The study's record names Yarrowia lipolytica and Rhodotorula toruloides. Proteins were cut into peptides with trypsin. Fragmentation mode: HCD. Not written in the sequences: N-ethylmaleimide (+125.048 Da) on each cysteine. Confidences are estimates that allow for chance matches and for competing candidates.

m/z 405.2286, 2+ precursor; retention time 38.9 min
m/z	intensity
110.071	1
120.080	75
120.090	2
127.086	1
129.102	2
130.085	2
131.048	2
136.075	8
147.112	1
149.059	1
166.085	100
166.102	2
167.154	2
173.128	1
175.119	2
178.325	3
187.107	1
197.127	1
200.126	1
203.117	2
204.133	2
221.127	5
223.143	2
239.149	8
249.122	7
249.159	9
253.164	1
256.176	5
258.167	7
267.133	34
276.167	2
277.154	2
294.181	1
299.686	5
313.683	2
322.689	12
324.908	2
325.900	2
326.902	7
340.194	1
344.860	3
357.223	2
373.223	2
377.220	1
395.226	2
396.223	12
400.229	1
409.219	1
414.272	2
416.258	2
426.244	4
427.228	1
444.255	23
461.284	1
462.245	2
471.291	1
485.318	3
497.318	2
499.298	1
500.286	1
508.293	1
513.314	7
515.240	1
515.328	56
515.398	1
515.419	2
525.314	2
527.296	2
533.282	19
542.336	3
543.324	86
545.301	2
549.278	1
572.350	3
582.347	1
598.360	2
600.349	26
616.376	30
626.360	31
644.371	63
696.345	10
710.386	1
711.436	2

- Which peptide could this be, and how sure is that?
  VRTSVTF (confidence 99%)

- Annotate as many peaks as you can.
  immonium F 120.080 | y1 166.085 | internal-SV 187.107 | b2-NH3 239.149 | y2-H2O 249.122 | b2 256.176 | y2 267.133 | b6-H2O 2+ 313.683 | b6 2+ 322.689 | b3-NH3 340.194 | b3 357.223 | precursor-H2O 2+ 396.223 | a4 416.258 | b4-H2O 426.244 | b4-NH3 427.228 | b4 444.255 | a5 515.328 | b5-H2O 525.314 | b5 543.324 | a6 616.376 | b6-H2O 626.360 | b6 644.371 | y6 710.386

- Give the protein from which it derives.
  DNA mismatch repair protein MSH5 (Rt10032_c10g4342, A0A511KK81, Rhodotorula toruloides), residues 983 to 989 (not unique: other genes encoding it, 1).

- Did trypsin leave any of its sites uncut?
  1; cleavage was missed after R2.

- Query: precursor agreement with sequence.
  theoretical_mz=405.2294; error=-2.0 ppm.

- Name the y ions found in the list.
  y1, y2 and y6.